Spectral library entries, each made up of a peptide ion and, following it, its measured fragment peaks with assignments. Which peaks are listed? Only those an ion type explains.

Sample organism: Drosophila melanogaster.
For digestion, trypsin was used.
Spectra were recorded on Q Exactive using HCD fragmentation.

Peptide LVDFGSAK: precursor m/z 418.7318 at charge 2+
101.108[5] = imm(K)
120.082[73] = imm(F)
129.103[59] = y1-H2O
130.087[34] = y1-NH3
147.114[54] = y1
185.166[100] = a2
200.140[14] = y2-H2O
213.161[10] = b2
218.152[33] = y2
274.120[6] = internal-FGS-H2O
287.173[8] = y3-H2O
292.131[8] = internal-FGS
305.184[23] = y3
320.126[23] = internal-DFG
344.194[10] = y4-H2O
362.205[32] = y4
407.158[7] = internal-DFGS
509.275[30] = y5
624.304[29] = y6
723.368[7] = y7
How sure: probable, 90%

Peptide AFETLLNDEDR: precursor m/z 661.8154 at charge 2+
102.055[7] = imm(E)
120.081[100] = imm(F)
129.112[4] = imm(R)
158.092[9] = y1-NH3
175.119[44] = y1
187.144[6] = internal-TL-CO
191.118[81] = a2
199.180[12] = internal-LL-CO
215.139[8] = internal-TL
219.112[36] = b2
227.176[4] = internal-LL
249.122[6] = internal-FE-CO
273.119[6] = y2-NH3
277.117[7] = internal-FE
290.145[15] = y2
348.155[6] = b3
419.188[20] = y3
534.215[7] = y4
631.232[13] = y5-NH3
648.258[27] = y5
761.339[42] = y6
874.422[15] = y7
975.470[22] = y8
1104.508[12] = y9
How sure: confident, 99%